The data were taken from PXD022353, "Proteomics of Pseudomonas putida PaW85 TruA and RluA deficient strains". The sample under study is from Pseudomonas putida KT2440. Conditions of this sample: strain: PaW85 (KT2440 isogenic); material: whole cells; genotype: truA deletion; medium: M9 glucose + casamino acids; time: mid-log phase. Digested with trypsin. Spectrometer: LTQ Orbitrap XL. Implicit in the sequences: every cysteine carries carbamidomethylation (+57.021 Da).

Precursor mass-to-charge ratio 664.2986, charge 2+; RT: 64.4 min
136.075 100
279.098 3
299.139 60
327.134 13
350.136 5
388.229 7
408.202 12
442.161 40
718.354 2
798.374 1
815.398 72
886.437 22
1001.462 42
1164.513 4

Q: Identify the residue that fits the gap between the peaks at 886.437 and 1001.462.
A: With a residue mass of 115.027, aspartate (D) matches the gap of 115.025.

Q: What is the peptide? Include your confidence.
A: YYDAPTNDVNR
Estimated confidence: 0.99
Also possible: n/a

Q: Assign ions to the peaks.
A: 388.229 y3, 718.354 y6, 815.398 y7, 408.202 y7++, 886.437 y8, 1001.462 y9, 1164.513 y10, 327.134 b2, 442.161 b3, 798.374 y7-NH3, 299.139 a2, 279.098 internal YD, 350.136 internal YDA, 136.075 immonium Y